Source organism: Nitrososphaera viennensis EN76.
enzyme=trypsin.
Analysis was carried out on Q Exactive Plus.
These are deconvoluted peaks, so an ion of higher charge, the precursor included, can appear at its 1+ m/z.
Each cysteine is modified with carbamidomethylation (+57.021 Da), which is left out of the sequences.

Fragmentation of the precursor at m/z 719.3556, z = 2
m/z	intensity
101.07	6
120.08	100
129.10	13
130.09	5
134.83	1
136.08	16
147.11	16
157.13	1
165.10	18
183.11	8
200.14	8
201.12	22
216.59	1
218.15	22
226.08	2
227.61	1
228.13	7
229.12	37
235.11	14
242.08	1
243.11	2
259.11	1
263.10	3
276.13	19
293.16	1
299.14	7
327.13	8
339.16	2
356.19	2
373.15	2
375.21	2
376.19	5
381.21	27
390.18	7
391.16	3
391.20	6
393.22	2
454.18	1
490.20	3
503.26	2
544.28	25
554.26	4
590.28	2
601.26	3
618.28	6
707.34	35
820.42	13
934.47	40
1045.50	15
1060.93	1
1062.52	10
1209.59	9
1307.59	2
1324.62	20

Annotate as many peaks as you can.
imm Q at 101.07, imm F at 120.08, y1-H2O at 129.10, y1-NH3 at 130.09, imm Y at 136.08, y1 at 147.11, y2-H2O at 200.14, a2 at 201.12, y2 at 218.15, NI internal at 228.13, b2 at 229.12, YA internal at 235.11, QN internal at 243.11, DF internal at 263.10, FQ internal at 276.13, YY-CO internal at 299.14, YY internal at 327.13, QNI internal at 356.19, b3 at 376.19, y3 at 381.21, FQN internal at 390.18, DFQ internal at 391.16, YYY internal at 490.20, FQNI internal at 503.26, y4 at 544.28, NIYY internal at 554.26, b5-NH3 at 601.26, b5 at 618.28, y5 at 707.34, y6 at 820.42, y7 at 934.47, y8-NH3 at 1045.50, y8 at 1062.52, y9 at 1209.59, y10-NH3 at 1307.59, y10 at 1324.62

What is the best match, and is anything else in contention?
* IDFQNIYYYAK (almost certain, 99%)

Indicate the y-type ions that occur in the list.
y1, y2, y3, y4, y5, y6, y7, y8, y9 and y10.

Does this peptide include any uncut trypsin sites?
Missed sites: 0.